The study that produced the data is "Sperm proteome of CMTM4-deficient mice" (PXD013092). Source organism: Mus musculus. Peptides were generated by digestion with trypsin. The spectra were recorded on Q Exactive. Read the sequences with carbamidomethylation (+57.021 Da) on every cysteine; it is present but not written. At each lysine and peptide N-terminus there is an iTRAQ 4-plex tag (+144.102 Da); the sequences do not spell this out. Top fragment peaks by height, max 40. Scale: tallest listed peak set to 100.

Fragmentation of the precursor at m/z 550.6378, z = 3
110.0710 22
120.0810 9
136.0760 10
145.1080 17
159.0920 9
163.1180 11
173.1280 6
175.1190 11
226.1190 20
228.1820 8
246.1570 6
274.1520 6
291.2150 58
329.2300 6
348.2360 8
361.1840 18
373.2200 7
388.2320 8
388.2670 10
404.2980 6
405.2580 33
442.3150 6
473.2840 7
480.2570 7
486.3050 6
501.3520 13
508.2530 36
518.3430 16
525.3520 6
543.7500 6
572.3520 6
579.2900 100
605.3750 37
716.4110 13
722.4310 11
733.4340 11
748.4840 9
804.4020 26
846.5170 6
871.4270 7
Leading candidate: TDFAPQLQSLNK - 90%
Elemental formula: C68[13C]6H120N18[15N]2O22; Monoisotopic mass: 1648.9028 Da; Explained intensity: 68%; Cleavages seen: 10 of 11; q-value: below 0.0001; Measured neutral mass: 1648.892 Da; Order not shown by the fragments: P5-Q6
Assigned peaks:
| m/z | ion |
|---|---|
| 120.08 | imm. F |
| 145.11 | intact tag |
| 226.12 | internal PQ |
| 246.16 | b1 |
| 291.22 | y1 |
| 361.18 | b2 |
| 388.23 | y2-17 |
| 405.26 | y2 |
| 480.26 | a3 |
| 508.25 | b3 |
| 518.34 | y3 |
| 579.29 | b4 |
| 605.38 | y4 |
| 716.41 | y5-17 |
| 733.43 | y5 |
| 804.40 | b6 |
| 846.52 | y6 |